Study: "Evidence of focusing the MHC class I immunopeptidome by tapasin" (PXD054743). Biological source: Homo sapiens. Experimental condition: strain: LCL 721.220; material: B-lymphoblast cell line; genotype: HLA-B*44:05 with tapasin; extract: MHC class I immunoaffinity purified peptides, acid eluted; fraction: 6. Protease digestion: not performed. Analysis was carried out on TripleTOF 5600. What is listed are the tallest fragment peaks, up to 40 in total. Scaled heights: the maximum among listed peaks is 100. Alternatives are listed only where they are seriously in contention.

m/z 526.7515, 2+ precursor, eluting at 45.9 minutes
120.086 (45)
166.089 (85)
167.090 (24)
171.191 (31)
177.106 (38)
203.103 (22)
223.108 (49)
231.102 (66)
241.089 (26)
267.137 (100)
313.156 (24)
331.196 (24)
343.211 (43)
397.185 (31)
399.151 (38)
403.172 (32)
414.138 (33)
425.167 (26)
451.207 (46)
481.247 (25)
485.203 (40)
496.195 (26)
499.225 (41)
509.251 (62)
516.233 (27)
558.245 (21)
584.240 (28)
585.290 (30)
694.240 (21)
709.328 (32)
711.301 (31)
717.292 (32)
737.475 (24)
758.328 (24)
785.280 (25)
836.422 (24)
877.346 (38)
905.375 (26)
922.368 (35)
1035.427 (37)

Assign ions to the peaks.
166.09 y1; 203.10 a2; 223.11 y2; 231.10 b2; 516.23 b5; 717.29 b7

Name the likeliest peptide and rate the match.
TEVDASNIGF, probability 99%

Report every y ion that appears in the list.
y1 and y2.

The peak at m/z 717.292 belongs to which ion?
m/z 717.292 is labelled b7, which refers to the first 7 residues (TEVDASN), charge 1+.

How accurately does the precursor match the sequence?
Calculation gives m/z 526.7484, hence an error of +5.9 ppm.

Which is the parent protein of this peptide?
RNA-binding region-containing protein 3 (RNPC3, Q96LT9), residues 353 to 362.